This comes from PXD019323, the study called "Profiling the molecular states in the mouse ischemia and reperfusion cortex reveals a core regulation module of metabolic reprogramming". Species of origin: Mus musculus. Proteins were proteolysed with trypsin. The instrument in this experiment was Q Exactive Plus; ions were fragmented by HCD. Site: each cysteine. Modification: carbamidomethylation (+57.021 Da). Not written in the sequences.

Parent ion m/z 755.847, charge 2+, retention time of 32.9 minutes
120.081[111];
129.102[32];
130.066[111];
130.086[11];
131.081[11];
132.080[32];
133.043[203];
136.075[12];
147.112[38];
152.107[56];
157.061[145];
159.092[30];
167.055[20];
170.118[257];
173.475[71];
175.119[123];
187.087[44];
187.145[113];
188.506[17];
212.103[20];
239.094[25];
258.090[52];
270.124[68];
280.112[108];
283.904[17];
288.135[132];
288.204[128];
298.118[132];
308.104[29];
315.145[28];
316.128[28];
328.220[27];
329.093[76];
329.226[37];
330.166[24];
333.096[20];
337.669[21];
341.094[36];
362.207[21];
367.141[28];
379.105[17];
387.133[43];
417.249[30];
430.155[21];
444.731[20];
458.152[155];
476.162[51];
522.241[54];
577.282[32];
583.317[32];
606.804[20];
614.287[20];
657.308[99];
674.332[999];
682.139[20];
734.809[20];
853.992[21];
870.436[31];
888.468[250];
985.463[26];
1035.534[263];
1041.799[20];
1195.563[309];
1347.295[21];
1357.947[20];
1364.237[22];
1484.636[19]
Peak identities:
- 674.33: y(5)
- 1195.56: y(8)
- 1035.53: y(7)
- 888.47: y(6)
- 133.04: C(cam) immonium
- 458.15: b(3)-18
- 288.14: a(2)
- 298.12: b(2)-18
- 288.20: y(2)
- 175.12: y(1)
- 120.08: F immonium
- 657.31: y(5)-17
- 522.24: internal CFK[hydroxyisobutyryl]
- 258.09: internal PC
- 476.16: b(3)
- 387.13: internal PCE
- 577.28: y(4)
- 159.09: W immonium
- 417.25: y(3)
- 316.13: b(2)
- 362.21: internal FK[hydroxyisobutyryl]
- 337.67: y(5)^2
- 444.73: y(6)^2
Possible sequences:
#1 EWCFK[hydroxyisobutyryl]PCEIR - probable
Formula: C67H99N17O19S2 | Calculated monoisotopic mass: 1509.6745 Da | Share of listed intensity explained: 64% | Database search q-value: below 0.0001 | Precursor neutral mass: 1509.679 Da